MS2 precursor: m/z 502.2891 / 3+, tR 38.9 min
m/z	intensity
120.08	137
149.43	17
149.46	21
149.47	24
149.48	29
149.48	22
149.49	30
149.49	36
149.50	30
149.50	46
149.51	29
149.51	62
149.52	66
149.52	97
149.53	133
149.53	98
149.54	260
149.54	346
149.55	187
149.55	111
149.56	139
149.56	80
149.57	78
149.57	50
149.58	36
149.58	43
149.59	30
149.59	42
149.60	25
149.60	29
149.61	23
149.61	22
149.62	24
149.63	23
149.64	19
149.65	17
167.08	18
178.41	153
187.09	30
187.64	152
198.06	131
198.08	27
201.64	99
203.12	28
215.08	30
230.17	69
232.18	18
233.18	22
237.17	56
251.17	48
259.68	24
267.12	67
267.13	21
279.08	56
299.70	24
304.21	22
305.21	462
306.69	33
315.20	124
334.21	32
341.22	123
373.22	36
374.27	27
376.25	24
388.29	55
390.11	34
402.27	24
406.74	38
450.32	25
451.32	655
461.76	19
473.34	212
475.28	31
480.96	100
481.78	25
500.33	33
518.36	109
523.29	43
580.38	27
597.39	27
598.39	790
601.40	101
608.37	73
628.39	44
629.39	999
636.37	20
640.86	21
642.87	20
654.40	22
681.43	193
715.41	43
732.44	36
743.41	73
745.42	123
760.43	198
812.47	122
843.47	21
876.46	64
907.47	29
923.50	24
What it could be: {"[TMTpro]-PVQMM[Oxidation]FK[TMTpro]": 0.95}
Error: +1.1 ppm | Share of listed intensity explained: 51% | Cleavages seen: 5 of 6 | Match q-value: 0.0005 | Organism: Homo sapiens | Measured neutral mass: 1503.845 Da | Order taken from the database: V2-Q3
Matched peaks: b3+ 629.39; y2+ 598.39; y1+ 451.32; whole tag 305.21; a2+ 473.34; b4+ 760.43; y3-CH4SO+ 681.43; immonium F 120.08; y3+ 745.42; y3-CH4SO++ 341.22; y4-CH4SO+ 812.47; a3+ 601.40; p-CH4SO+++ 480.96; b4-NH3+ 743.41; y4+ 876.46; a4+ 732.44; y3++ 373.22; b5+ 907.47; a1+ 374.27; y2-H2O+ 580.38; y2++ 299.70; b1+ 402.27; b5-CH4SO+ 843.47

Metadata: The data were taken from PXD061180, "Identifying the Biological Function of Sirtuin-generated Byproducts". The sample analysed here came from Homo sapiens. Sample details: strain: HCT116; material: cell lysate; extract: soluble fraction after 48-58 °C heat gradient; multiplexed treatments: water control, O-acetyl-ADP-ribose, ADP-ribose, nicotinamide, NAD, AMP (1 mM each). Proteins were cut into peptides with trypsin. Spectra were recorded on Orbitrap Fusion Lumos using HCD fragmentation.